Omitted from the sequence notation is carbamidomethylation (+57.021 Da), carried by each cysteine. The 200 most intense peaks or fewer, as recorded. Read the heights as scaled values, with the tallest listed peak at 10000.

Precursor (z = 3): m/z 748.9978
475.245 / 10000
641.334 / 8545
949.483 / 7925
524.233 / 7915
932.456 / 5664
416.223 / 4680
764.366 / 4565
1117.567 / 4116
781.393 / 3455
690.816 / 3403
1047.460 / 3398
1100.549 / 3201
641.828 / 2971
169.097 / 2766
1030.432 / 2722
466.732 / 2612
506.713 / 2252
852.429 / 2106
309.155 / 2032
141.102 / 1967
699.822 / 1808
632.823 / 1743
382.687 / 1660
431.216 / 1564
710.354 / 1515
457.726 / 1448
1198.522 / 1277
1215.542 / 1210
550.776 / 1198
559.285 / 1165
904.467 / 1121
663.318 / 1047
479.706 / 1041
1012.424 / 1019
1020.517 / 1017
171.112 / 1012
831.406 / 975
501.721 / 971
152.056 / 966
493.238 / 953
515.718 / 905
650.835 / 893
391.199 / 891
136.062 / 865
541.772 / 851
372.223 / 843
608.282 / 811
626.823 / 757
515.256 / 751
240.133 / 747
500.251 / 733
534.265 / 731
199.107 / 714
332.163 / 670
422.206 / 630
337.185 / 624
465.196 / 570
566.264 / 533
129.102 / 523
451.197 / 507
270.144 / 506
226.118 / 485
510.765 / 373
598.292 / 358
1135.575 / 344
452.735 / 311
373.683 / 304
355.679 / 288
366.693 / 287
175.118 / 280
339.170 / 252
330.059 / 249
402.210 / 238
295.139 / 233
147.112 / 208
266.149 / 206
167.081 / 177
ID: TPADRGPS(+79.97)PAPAPAAS(+79.97)PQPGSR
Probability correct: 0.98
PTMs: phosphorylation on S8 and phosphorylation on S16; Chemical formula: C88H143N29O36P2; Calculated monoisotopic mass: 2243.9726 Da; Precursor error: -0.4 ppm; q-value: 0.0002; Protein's organism: Homo sapiens; Precursor neutral mass: 2243.972 Da; Stretches of unproven order: T1-P2, D4-G6, P7-A10, P11-A12, P13-S16, P17-Q18, P19-S21
Labelled peaks:
141.102,int(PA-CO)
169.097,int(PA)
171.112,a2
175.118,y1
199.107,b2
226.118,int(PQ)
240.133,int(APA)
266.149,int(PAP)
270.144,b3
337.185,int(PAPA)
339.170,b7-H2O 2+
355.679,y7-H3PO4 2+
382.687,b8-H3PO4 2+
391.199,y8-H3PO4 2+
416.223,y4
431.216,b9-H3PO4 2+
466.732,b10-H3PO4 2+
475.245,y10-H3PO4 2+
506.713,b10-H2O 2+
510.765,y11-H3PO4 2+
515.256,b11-H3PO4 2+
515.718,b10 2+
524.233,y10 2+
550.776,b12-H3PO4 2+
559.285,y12-H3PO4 2+
598.292,b6
608.282,y12 2+
641.334,y6
710.354,y7-H3PO4
764.366,b8-H3PO4
781.393,y8-H3PO4
852.429,y9-H3PO4
932.456,b10-H3PO4
949.483,y10-H3PO4
1012.424,b10-H2O
1020.517,y11-H3PO4
1030.432,b10
1047.460,y10
1100.549,b12-H3PO4
1117.567,y12-H3PO4
1198.522,b12
1215.542,y12

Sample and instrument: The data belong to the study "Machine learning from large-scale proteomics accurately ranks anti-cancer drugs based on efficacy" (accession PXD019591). The sample material stems from Homo sapiens. Sample details: material: cancer cell line. The proteins were cleaved with trypsin. Measurements were performed with Q Exactive Plus as the instrument.